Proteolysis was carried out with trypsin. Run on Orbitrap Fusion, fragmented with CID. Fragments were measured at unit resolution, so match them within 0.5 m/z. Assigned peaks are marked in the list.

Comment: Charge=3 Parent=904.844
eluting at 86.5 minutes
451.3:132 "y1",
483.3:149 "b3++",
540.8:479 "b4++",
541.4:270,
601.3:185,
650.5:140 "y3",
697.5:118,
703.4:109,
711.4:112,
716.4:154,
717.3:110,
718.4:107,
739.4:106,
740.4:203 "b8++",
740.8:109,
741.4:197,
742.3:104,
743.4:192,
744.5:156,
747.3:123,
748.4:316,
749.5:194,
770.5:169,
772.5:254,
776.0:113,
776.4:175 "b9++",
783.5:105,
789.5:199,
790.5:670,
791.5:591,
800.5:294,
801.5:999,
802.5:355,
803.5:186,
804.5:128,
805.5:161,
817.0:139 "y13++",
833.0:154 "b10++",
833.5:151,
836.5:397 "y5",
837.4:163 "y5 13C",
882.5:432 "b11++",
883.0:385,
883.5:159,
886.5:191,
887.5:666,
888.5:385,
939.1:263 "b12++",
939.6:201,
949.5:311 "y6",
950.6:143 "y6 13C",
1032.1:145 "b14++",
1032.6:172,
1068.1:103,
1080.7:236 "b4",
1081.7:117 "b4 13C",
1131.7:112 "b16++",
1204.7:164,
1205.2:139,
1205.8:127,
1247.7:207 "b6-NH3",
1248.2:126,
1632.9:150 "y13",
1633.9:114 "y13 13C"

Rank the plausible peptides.
(+304.21)-LK(+304.21)DDPSQSANVLGEAQK(+304.21) [0.99]